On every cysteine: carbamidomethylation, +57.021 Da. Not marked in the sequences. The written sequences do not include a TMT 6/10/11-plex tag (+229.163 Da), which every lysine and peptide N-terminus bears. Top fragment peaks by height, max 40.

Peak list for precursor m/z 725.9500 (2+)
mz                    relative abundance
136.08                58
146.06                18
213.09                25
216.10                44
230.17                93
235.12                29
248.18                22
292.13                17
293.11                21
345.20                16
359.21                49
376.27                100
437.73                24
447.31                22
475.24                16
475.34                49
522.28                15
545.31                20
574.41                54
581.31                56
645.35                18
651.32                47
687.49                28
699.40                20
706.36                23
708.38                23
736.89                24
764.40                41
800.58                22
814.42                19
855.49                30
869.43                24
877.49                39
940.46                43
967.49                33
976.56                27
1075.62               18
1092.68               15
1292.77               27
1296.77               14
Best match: EYELIVVK
Certainty: 0.99
Formula: C63[13C]8H117N11[15N]2O18
Theoretical neutral mass: 1449.8849 Da
Mass error: +0.4 ppm
Intensity explained: 53%
Bonds covered: 7 of 7
Taxon: Oceanidesulfovibrio marinus
Measured neutral mass: 1449.885 Da
Residues the ladder does not order: none
Ion assignments: imm(Y) at 136.08 | intact tag at 230.17 | internal-YE at 293.11 | b(1) at 359.21 | y(1) at 376.27 | y(2) at 475.34 | b(2) at 522.28 | y(3) at 574.41 | b(3) at 651.32 | y(4) at 687.49 | b(4) at 764.40 | y(5) at 800.58 | b(5) at 877.49 | b(6) at 976.56 | b(7) at 1075.62 | y(7) at 1092.68

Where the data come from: The sample originates from Oceanidesulfovibrio marinus. Recorded for this sample: run type: fraction series; strain: CS1; material: cells. Digest: trypsin. The spectra come from Q Exactive Plus, and fragmentation was by HCD.